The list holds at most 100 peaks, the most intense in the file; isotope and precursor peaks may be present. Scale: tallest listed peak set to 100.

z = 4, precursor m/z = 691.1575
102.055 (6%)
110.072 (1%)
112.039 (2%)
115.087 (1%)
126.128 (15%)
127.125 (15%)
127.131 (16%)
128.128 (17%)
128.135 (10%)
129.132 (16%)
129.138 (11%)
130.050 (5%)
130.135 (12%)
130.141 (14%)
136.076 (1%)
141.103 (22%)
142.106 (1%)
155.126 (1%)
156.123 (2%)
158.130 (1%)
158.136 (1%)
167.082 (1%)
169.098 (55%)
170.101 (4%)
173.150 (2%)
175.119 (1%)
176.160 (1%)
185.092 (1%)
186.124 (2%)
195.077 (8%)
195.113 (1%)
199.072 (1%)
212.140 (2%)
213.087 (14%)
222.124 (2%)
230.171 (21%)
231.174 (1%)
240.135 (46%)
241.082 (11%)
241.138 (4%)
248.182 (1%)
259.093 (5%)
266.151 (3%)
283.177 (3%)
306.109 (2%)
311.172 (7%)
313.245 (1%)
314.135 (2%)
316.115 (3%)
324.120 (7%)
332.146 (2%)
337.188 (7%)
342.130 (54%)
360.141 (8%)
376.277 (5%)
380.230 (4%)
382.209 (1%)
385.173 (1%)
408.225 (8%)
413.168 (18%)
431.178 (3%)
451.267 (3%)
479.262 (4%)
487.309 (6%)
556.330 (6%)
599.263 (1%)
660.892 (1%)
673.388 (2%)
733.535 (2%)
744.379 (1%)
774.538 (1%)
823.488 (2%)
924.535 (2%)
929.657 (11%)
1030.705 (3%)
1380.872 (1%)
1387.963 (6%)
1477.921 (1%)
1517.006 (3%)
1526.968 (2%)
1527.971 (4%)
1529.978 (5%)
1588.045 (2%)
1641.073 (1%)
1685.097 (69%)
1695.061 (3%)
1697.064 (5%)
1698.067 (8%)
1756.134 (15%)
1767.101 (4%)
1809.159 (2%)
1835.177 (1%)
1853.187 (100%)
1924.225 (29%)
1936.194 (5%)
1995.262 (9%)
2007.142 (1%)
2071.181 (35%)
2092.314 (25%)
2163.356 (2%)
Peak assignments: 376.277 is y1, 733.535 is y2, 929.657 is y4, 1030.705 is y5, 1387.963 is y6, 1517.006 is y7, 1588.045 is y8, 1685.097 is y9, 1756.134 is y10, 1853.187 is y11, 1924.225 is y12, 1995.262 is y13, 2092.314 is y14, 2163.356 is y15, 259.093 is b2, 360.141 is b3, 431.178 is b4, 599.263 is b6, 1835.177 is y11-H2O, 241.082 is b2-H2O, 342.130 is b3-H2O, 413.168 is b4-H2O, 102.055 is a1, 332.146 is a3, 141.103 is int. AP-CO, 169.098 is int. AP, 240.135 is int. APA, 266.151 is int. PAP, 311.172 is int. APAA, 337.188 is int. PAAP, 408.225 is int. PAAPA, 479.262 is int. PAAPAA, 487.309 is int. EK[TMT6plex], 823.488 is int. PAPAEK[TMT6plex], 230.171 is whole tag, 126.128 is reporter, 127.125 is reporter, 127.131 is reporter, 128.128 is reporter, 128.135 is reporter, 129.132 is reporter, 129.138 is reporter, 130.135 is reporter, 130.141 is reporter, 142.106 is int. AP-CO 13C, 170.101 is int. AP 13C, 231.174 is whole tag 13C, 241.138 is int. APA 13C
Ranked matches:
1) [Acetyl]-SETAPAAPAAPAPAEK[TMT6plex]TPVK[TMT6plex]K[TMT6plex] | 99%
Mods: acetylation on the N-terminus, a TMT 6/10/11-plex tag on K16, a TMT 6/10/11-plex tag on K20 and a TMT 6/10/11-plex tag on K21
Molecular formula: C116[13C]12H212N27[15N]3O36
Mass error: +0.5 ppm
Explained intensity: 81%
Bonds covered: 17 of 20
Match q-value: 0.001
Species: Homo sapiens
Observed mass: 2760.601 Da

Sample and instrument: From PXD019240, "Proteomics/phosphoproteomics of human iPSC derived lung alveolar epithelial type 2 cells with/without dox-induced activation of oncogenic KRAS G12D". Sample source (organism): Homo sapiens. Recorded for this sample: strain: iPSC line with NKX2-1 GFP and SFTPC tdTomato reporters; material: iPSC-derived alveolar epithelial type 2 cells; genotype: doxycycline-inducible KRAS G12D in AAVS1; extract: whole proteome; tmt mix: doxycycline vs vehicle. The enzyme used for digestion was trypsin. Mass spectrometer: Q Exactive HF-X. The peak lists were processed by MaxQuant, which moves fragments of known charge to their 1+ m/z.